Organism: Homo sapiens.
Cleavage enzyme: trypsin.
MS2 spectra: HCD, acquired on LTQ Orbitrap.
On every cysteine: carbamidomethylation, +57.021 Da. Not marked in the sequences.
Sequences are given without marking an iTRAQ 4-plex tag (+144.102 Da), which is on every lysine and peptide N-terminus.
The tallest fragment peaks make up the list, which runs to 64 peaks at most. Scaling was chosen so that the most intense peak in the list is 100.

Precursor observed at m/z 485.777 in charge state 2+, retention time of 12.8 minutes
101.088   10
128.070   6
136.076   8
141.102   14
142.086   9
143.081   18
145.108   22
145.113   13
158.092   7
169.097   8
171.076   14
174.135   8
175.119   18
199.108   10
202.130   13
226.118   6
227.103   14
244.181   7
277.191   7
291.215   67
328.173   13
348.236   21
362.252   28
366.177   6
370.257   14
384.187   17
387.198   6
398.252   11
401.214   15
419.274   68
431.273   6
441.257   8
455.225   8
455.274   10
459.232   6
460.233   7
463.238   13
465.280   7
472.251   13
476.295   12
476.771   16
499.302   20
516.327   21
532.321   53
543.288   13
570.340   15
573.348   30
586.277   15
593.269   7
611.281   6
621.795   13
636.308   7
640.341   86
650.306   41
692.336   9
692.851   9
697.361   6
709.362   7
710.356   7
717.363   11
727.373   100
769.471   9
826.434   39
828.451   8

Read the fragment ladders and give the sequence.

Precursor record: m/z 485.777 | charge 2+ | neutral mass 969.539 Da.

y series from the C-terminal end, starting value H2O + H+ (19.018):
y1 175.119: +156.101 = R
y3 401.214: +226.095 = tentatively E + P, order unknown
y4 472.251: +71.037 = A
y5 543.288: +71.037 = A
y6 640.341: +97.053 = P
y7 727.373: +87.032 = S
Beyond the last y ion, up to the whole peptide (MH+): 243.17 = V with the terminal +144.10

b ladder, starting at 1.007 for a proton, read from the N-terminus:
b1 244.181: +243.174 = V with the terminal +144.10
b? 499.302: +255.121 = an unassigned stretch
b? 570.340: +71.038 = A
From the final b ion to the whole peptide (MH+ minus water): 382.20 = an unassigned stretch

Sequence with mass gaps: VSPAA<gap 226.095>R.

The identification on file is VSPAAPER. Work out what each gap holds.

Gap 226.095 -> PE (226.095)
Total: 969.537 Da calculated, 969.539 Da from the precursor.

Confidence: 0.99
Fragment matches:
- 727.373: y7
- 640.341: y6
- 145.108: cleaved tag
- 499.302: b4
- 175.119: y1
- 384.187: y3-NH3
- 476.771: prec-H2O++
- 570.340: b5
- 401.214: y3
- 472.251: y4
- 543.288: y5
- 455.225: y4-NH3
- 244.181: b1
- 158.092: y1-NH3
- 709.362: y7-H2O